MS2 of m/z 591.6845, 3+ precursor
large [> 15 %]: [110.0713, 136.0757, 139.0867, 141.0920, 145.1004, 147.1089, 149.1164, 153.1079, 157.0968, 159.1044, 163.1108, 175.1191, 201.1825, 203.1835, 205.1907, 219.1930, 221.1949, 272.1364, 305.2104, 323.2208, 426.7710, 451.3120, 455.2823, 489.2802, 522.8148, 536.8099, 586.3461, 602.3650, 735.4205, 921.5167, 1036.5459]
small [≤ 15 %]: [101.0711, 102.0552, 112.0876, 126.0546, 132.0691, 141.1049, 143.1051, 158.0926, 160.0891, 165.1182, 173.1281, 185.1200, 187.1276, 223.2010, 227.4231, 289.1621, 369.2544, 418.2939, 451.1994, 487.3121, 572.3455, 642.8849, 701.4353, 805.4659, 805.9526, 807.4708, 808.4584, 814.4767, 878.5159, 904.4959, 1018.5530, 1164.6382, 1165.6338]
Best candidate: (itraq8)-K(itraq8)DGYVLSLNR
How sure: almost certain, 99%
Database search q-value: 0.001
Organism: Capra hircus
Observed mass: 1772.032 Da
Residues the ladder does not order: S7-L8
Annotation: 175.1191 -> y1 | 289.1621 -> y2 | 489.2802 -> y4 | 602.3650 -> y5 | 701.4353 -> y6 | 921.5167 -> y8 | 1036.5459 -> y9 | 369.2544 -> b1^2+ | 426.7710 -> b2^2+ | 455.2823 -> b3^2+ | 536.8099 -> b4^2+ | 586.3461 -> b5^2+ | 642.8849 -> b6^2+ | 158.0926 -> y1-NH3 | 272.1364 -> y2-NH3 | 904.4959 -> y8-NH3 | 112.0876 -> imm. R-NH3 | 136.0757 -> imm. Y | 305.2104 -> whole tag

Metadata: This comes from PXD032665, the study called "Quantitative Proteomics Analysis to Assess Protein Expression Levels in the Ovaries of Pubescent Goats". Taxonomy: Capra hircus. The sample: strain: Anhui white goat; material: ovary; itraq mix: prepubertal and pubertal ovaries. Protein digestion was performed with trypsin. Spectra were acquired on Q Exactive HF.